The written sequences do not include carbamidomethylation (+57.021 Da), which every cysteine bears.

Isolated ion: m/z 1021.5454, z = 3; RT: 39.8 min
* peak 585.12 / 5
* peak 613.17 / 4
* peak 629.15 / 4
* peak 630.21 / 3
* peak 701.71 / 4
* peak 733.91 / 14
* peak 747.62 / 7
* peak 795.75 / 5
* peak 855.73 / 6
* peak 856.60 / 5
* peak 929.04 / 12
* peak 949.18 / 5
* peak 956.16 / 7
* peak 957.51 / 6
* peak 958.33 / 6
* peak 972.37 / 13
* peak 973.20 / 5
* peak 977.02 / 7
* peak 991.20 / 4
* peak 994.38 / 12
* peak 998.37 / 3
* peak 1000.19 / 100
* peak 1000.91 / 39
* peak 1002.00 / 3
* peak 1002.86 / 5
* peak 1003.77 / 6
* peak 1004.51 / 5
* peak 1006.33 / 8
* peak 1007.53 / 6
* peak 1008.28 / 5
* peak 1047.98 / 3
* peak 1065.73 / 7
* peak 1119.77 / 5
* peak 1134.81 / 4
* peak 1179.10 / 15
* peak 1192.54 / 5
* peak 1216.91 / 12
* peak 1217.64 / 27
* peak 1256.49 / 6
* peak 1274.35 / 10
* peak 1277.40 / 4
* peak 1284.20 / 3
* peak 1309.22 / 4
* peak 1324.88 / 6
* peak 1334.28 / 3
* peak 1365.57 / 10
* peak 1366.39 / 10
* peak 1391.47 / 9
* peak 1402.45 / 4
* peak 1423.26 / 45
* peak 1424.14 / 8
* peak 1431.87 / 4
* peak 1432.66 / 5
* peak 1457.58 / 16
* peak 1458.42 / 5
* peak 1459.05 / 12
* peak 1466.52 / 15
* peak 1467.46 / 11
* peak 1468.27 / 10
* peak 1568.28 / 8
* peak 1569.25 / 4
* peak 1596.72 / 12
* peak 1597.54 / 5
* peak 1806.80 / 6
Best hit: KASQTNPT(+27.99)GGILEEAAPIHVSNIM(+15.99)LIDAK (possible, 60%); something unlisted (possible, 40%)
Explained peaks:
  1119.77 y(10)
  1256.49 y(11)
  1466.52 y(13)
  733.91 y(13)++
  1217.64 y(23)++
  1274.35 y(24)++
  1324.88 y(25)++
  1596.72 b(16)
  1806.80 b(18)
  972.37 b(19)++
  1179.10 b(23)++
  1309.22 b(25)++
  1365.57 b(26)++
  1423.26 b(27)++
  1459.05 b(28)++ or y(28)-H2O++
  1467.46 y(13) isotope
  1597.54 b(16) isotope

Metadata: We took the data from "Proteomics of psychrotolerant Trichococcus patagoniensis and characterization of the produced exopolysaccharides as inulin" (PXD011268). Taxon: Trichococcus patagoniensis. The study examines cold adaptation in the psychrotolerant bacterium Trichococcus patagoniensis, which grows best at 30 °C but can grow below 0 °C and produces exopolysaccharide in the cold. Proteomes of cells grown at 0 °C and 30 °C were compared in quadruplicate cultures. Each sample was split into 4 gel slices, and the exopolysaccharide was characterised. Conditions of this sample: strain: DSM 18806T; material: cells; treatment: growth at 0 °C; extract: French press lysate, in-gel tryptic digest; fraction: gel slice d. Proteins were proteolysed with trypsin. Setup: LTQ Orbitrap, CID. Fragment tolerance: 0.5 m/z.